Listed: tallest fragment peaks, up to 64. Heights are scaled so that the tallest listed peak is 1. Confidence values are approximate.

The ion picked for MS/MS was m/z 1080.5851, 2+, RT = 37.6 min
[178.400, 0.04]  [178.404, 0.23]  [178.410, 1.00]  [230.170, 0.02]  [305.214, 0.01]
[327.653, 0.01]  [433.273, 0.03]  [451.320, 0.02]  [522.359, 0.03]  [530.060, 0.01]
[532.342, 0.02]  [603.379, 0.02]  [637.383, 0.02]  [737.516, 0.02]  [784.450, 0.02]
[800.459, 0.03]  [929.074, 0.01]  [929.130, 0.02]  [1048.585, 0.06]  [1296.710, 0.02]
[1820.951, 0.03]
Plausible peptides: {"(+304.21)-QVAM(+15.99)NPTNTVFDAK(+304.21)": 0.90}
Mods: a TMTpro tag on the N-terminus, oxidation on M4 and a TMTpro tag on K14
Molecular formula: C82[13C]14H156N20[15N]4O29S
Calculated mass: 2159.1542 Da
Source protein: Heat shock cognate 71 kDa protein (HSPA8, P11142)
Position in protein: 58-71
Taxon: Homo sapiens
Residues whose order the peaks leave open: M4-N5, P6-V10
Peak identities:
[178.400, 0.04][unknown]  [178.404, 0.23][unknown]  [178.410, 1.00][unknown]  [230.170, 0.02][unknown]  [305.214, 0.01][intact tag]
[327.653, 0.01][unknown]  [433.273, 0.03][b1+]  [451.320, 0.02][y1+]  [522.359, 0.03][y2+]  [530.060, 0.01][unknown]
[532.342, 0.02][b2+]  [603.379, 0.02][b3+]  [637.383, 0.02][y3+]  [737.516, 0.02][unknown]  [784.450, 0.02][y4+]
[800.459, 0.03][b5-CH4SO+]  [929.074, 0.01][unknown]  [929.130, 0.02][unknown]  [1048.585, 0.06][parent-CH4SO++]  [1296.710, 0.02][y9+]
[1820.951, 0.03][unknown]

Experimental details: The sample derives from Homo sapiens. The proteins were cleaved with trypsin. Instrument = Orbitrap Fusion Lumos; fragmentation = HCD.